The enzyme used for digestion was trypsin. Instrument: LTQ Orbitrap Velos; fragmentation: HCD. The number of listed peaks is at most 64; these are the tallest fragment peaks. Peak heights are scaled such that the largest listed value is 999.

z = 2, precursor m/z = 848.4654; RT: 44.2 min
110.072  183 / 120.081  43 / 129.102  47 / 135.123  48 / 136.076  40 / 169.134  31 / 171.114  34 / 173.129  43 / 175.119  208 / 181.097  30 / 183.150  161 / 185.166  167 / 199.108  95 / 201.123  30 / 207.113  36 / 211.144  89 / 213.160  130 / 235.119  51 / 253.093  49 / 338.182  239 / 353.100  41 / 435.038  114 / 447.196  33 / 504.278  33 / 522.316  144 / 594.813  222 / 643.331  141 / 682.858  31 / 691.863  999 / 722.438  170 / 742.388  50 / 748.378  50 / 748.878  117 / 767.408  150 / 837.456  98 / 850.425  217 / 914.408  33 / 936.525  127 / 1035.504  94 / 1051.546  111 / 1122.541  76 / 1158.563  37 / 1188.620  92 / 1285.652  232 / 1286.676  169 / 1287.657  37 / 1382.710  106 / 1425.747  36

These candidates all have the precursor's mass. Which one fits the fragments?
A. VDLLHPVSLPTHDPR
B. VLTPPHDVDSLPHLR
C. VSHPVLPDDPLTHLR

B; VLTPPHDVDSLPHLR. Matched ions (b and y): 1 for A, 14 for B and 1 for C.

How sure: confident, 99%
Fragment ions: {"110.072": "immonium H", "171.114": "int(TP-CO)", "173.129": "int(SL-CO)", "175.119": "y1", "181.097": "int(TP-H2O)", "183.150": "int(LP-CO)", "185.166": "a2", "199.108": "int(TP)", "201.123": "int(SL)", "211.144": "int(LP)", "213.160": "b2", "235.119": "int(PH)", "253.093": "int(HD)", "447.196": "int(PPHD)", "522.316": "y4", "594.813": "y10(2+)", "643.331": "y11(2+)", "682.858": "y12-H2O(2+)", "691.863": "y12(2+)", "722.438": "y6", "742.388": "y13(2+)", "837.456": "y7", "936.525": "y8", "1051.546": "y9", "1188.620": "y10", "1285.652": "y11", "1382.710": "y12"}